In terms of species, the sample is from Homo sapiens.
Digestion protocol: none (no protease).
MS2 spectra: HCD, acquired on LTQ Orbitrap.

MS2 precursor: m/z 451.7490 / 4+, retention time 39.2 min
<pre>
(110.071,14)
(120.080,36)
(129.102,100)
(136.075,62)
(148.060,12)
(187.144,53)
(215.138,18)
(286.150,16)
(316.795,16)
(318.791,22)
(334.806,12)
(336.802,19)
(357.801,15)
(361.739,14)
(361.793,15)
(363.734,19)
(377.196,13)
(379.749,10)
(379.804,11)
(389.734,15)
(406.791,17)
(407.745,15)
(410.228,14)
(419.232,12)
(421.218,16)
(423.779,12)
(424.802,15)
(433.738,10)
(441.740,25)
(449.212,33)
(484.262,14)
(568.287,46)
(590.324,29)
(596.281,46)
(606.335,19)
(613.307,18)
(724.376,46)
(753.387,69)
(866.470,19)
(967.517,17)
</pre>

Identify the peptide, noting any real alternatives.
REYFKITLYGRTKE, probability 0.99

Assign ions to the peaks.
y_6+ 753.387 | Imm-Y 136.075 | internal-IT-CO 187.144 | b_5+ 724.376 | b_4+ 596.281 | a_4+ 568.287 | Imm-F 120.080 | b_3+ 449.212 | y_5+ 590.324 | y_7+ 866.470 | internal-IT 215.138 | y_8+ 967.517 | b_2+ 286.150 | a_3+ 421.218 | y_8++ 484.262 | b_6-H2O++ 410.228 | y_1+ 148.060 | b_6++ 419.232 | y_7++ 433.738

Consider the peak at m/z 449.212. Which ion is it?
Ion b_3+ is the peak at m/z 449.212: the first 3 residues (REY), charge 1+.

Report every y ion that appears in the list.
y1, y5, y6, y7 and y8.

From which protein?
Neutrophil gelatinase-associated lipocalin (LCN2, P80188), residues 150 to 163.